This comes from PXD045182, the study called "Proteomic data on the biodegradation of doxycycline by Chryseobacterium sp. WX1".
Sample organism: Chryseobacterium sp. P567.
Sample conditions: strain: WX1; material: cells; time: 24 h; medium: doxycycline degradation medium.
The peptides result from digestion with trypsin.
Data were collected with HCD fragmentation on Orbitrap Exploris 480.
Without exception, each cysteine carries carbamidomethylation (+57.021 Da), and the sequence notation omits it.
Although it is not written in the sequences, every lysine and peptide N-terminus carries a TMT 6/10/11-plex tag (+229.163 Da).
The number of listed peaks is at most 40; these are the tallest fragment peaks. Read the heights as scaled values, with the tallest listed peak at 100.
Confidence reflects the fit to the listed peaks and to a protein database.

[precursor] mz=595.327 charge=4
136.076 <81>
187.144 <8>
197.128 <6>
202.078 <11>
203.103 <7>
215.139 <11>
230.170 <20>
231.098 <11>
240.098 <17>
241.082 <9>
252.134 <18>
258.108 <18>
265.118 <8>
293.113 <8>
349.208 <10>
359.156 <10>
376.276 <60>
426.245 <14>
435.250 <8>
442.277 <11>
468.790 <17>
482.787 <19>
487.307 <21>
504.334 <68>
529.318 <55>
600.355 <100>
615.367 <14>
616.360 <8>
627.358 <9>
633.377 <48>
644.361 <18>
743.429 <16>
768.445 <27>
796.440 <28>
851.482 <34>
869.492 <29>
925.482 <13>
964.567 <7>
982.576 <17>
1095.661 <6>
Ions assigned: 600.355 -> b(4); 136.076 -> Imm-Y; 504.334 -> y(2); 376.276 -> y(1); 529.318 -> b(3); 633.377 -> y(3); 851.482 -> b(7)-H2O; 869.492 -> b(7); 796.440 -> y(4); 768.445 -> b(6); 487.307 -> y(2)-NH3; 230.170 -> intact tag; 258.108 -> internal EQ; 982.576 -> b(8); 240.098 -> internal EQ-H2O; 615.367 -> y(3)-H2O; 925.482 -> y(5); 215.139 -> internal TL; 231.098 -> internal TE; 359.156 -> internal TEQ; 187.144 -> internal TL-CO; 293.113 -> internal EY; 265.118 -> internal EY-CO; 964.567 -> b(8)-H2O; 203.103 -> internal TE-CO; 1095.661 -> b(9); 197.128 -> internal TL-H2O
Putative peptide: LADAPATLITEQEYEQK, probability 0.99
Modified residues: only the fixed ones; Calculated monoisotopic mass: 2377.2783 Da; Explained intensity: 81%; Bond coverage: 11 of 16; Protein match: Uncharacterized protein (EU348_11330, A0A411DTV8); Protein positions: 59-75; Neutral mass: 2377.279 Da